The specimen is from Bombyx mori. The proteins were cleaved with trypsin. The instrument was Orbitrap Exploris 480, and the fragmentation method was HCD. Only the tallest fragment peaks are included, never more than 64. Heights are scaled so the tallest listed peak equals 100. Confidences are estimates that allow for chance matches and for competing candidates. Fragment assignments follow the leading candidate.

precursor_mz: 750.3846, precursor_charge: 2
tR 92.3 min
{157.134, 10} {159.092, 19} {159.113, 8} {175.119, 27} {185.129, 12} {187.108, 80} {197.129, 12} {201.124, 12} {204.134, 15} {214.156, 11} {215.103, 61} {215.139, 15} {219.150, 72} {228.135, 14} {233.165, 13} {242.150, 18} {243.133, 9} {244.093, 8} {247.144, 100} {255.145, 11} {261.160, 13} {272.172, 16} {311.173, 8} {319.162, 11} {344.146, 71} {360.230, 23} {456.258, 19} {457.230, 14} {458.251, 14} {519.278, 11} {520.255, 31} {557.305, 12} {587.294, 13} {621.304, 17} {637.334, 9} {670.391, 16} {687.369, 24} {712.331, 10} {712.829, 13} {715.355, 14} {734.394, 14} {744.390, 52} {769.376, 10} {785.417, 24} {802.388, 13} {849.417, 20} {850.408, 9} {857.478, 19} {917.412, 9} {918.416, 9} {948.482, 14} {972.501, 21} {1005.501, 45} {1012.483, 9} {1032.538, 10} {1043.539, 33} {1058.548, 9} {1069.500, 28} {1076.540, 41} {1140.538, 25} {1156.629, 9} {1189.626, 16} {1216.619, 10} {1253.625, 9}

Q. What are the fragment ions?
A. 204.134 -> y2 +GK | 319.162 -> y3 +D | 519.278 -> y5 +SL | 687.369 -> y7 +PA | 744.390 -> y8 +G | 857.478 -> y9 +I | 972.501 -> y10 +D | 1043.539 -> y11 +A | 1156.629 -> y12 +I | 215.103 -> b2 +DV | 344.146 -> b3 +E | 457.230 -> b4 +I | 187.108 -> a2

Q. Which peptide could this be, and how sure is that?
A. DVEIADIGPASLDGK (0.99)